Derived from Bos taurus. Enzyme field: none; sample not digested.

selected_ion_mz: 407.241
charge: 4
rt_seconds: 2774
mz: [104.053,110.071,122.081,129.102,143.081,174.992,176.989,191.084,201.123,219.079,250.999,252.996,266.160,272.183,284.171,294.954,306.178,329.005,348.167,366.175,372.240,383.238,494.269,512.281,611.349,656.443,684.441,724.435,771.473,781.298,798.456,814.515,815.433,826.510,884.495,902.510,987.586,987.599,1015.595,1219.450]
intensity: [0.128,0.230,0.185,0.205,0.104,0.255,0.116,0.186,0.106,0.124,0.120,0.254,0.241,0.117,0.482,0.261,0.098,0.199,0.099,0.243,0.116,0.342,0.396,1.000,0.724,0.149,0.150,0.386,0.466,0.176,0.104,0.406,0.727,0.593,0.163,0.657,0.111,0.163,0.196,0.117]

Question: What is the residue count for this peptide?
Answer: The peptide is 14 residues long.

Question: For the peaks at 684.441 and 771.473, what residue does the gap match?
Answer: Gap 87.032: serine (S), residue mass 87.032.

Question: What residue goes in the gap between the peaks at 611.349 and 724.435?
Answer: Gap: 113.086 | Match: leucine or isoleucine (L/I) | Residue mass: 113.084

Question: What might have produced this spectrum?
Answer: NKKSLLSMLVEVHK (prob. 98%)

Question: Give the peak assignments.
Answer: 284.17 y(2); 383.24 y(3); 512.28 y(4); 611.35 y(5); 306.18 y(5)++; 724.44 y(6); 684.44 b(6); 771.47 b(7); 902.51 b(8); 1015.60 b(9); 129.10 y(1)-H2O; 266.16 y(2)-H2O; 494.27 y(4)-H2O; 884.50 b(8)-H2O; 656.44 a(6); 987.60 a(9); 191.08 int. SM-CO; 201.12 int. SL; 219.08 int. SM; 348.17 int. EVH-H2O; 366.18 int. EVH; 104.05 imm M; 110.07 imm H

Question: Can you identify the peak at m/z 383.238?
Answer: The m/z 383.238 peak is y(3), meaning the last 3 residues (VHK), charge 1+.

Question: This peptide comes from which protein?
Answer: Carboxypeptidase D (CPD, E1BLR9), residues 1197 to 1210.

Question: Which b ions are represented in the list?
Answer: b6, b7, b8 and b9.

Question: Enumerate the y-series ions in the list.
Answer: y2, y3, y4, y5 and y6.